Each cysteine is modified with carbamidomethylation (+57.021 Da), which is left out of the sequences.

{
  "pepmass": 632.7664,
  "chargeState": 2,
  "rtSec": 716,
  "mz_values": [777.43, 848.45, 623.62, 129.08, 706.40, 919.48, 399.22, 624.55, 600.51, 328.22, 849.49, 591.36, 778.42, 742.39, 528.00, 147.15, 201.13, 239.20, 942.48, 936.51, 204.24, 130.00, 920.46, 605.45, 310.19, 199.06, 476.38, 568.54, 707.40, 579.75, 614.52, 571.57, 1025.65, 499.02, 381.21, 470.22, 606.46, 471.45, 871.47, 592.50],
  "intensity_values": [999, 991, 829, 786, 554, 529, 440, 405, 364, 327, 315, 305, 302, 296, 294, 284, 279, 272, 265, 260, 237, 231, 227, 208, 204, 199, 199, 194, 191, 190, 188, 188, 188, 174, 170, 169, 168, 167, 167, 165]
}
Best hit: ESEAAADEESAR
Est. probability: 0.99
PTMs: none
Elemental formula: C48H77N15O25
Theoretical neutral mass: 1263.5215 Da
Matched intensity: 51%
Bonds covered: 6 of 11
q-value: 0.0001
Observed mass: 1263.518 Da
Annotation:
199.06  b2-H2O
328.22  b3-H2O
399.22  b4-H2O
470.22  b5-H2O
568.54  y11++
591.36  y5
623.62  precursor-H2O++
706.40  y6
707.40  y6 isotope
777.43  y7
778.42  y7 isotope
848.45  y8
849.49  y8 isotope
919.48  y9
920.46  y9 isotope

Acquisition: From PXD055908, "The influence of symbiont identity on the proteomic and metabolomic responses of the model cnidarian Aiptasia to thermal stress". The sample under study is from Exaiptasia diaphana. Protease used: trypsin. Mass spectrometer: Orbitrap Fusion Lumos. Fragmentation method: HCD. Fragment m/z values are accurate only to about 0.5.